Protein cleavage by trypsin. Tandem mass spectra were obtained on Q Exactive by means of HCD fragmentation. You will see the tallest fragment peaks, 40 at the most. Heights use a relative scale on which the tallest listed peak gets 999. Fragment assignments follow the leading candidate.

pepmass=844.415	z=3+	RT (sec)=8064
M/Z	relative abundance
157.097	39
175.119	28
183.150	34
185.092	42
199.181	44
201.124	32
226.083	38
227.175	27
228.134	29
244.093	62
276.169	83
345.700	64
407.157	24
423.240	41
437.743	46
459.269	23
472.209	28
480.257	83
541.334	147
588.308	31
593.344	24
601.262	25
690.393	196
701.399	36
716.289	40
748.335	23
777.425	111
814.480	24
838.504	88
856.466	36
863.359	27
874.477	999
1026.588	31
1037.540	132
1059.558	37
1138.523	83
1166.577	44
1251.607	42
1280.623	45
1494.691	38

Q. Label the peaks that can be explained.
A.
y1 +R: 175.119
y4 +GFT: 480.257
y5 +I: 593.344
y6 +P: 690.393
y6^2: 345.700
y7 +S: 777.425
y8 +P: 874.477
y8^2: 437.743
y9 +Y: 1037.540
y10 +E: 1166.577
y11 +N: 1280.623
b2 +FK: 276.169
b3 +F: 423.240
b9: 1138.523
b10 +I: 1251.607
b12 +NE: 1494.691
y8-H2O: 856.466
PS-CO internal: 157.097
PS internal: 185.092
NE-H2O internal: 226.083
NL internal: 228.134
NE internal: 244.093
NEY internal: 407.157
PM(ox)NLE internal: 601.262
PM(ox)NLED internal: 716.289

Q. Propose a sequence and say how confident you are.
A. FKFPM(ox)NLEDINEYPSPIGFTR - 99%

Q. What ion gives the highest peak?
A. What appears at m/z 874.477 is y8, namely the last 8 residues (PSPIGFTR), charge 1+.

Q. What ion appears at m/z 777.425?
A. The identity of the m/z 777.425 peak is y7: the last 7 residues (SPIGFTR), charge 1+.

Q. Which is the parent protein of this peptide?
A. Cytochrome P450 2A2 (Cyp2a2, P15149), residues 460 to 480.